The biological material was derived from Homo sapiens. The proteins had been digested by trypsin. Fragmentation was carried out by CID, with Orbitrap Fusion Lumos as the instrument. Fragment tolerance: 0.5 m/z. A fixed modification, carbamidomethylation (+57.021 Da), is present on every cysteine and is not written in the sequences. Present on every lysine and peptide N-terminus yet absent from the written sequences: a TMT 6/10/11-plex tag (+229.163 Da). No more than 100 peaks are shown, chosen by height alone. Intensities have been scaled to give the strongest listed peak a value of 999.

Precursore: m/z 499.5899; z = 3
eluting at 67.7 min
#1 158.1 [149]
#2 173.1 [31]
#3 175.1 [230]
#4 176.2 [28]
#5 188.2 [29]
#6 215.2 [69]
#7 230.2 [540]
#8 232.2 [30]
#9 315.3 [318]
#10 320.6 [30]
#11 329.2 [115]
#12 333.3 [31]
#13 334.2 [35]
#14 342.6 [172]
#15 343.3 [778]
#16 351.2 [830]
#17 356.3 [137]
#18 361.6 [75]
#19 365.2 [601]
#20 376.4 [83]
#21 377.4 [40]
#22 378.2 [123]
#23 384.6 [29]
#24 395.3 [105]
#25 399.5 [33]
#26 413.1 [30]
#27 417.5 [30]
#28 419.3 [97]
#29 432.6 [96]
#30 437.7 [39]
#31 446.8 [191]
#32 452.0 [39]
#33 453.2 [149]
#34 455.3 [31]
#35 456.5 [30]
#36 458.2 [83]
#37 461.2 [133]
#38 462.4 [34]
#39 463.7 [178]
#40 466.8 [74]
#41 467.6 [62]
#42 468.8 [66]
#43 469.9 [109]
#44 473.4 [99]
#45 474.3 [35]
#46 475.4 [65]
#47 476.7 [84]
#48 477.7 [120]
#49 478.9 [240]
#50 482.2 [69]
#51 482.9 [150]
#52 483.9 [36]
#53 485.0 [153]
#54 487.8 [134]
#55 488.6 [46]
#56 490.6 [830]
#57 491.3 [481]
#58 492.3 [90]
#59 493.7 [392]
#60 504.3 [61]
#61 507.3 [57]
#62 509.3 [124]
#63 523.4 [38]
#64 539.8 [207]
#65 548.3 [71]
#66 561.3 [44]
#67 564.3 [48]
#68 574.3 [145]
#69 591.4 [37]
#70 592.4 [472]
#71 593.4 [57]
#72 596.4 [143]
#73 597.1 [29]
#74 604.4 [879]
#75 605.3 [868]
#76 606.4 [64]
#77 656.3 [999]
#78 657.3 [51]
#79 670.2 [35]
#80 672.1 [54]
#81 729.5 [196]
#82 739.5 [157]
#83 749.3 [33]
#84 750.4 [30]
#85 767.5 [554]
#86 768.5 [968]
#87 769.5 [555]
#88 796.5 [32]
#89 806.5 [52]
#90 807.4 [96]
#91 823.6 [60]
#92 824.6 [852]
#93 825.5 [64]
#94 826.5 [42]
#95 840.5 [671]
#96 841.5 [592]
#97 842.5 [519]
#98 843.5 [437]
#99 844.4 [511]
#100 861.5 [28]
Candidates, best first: {"FNTHYDAIMR": "99%"}
Modified residues: only the fixed ones | Formula: C64[13C]4H102N17[15N]O18S | Bonds covered: 7 of 9 | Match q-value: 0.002 | Protein's organism: Homo sapiens | Observed mass: 1495.748 Da
Fragment assignments: y1-NH3 (158.1), y1 (175.1), b4 2+ (365.2), y3 (419.3), b5 2+ (446.8), y7 2+ (453.2), b2-H2O or y4-NH3 (473.4), b2 (491.3), b2 M+1 (492.3), p-H2O 3+ (493.7), b7 2+ (539.8), b3-H2O (574.3), b3 (592.4), b3 M+1 (593.4), b8 2+ (596.4), b4 (729.5), y6 (768.5), y6 M+1 (769.5)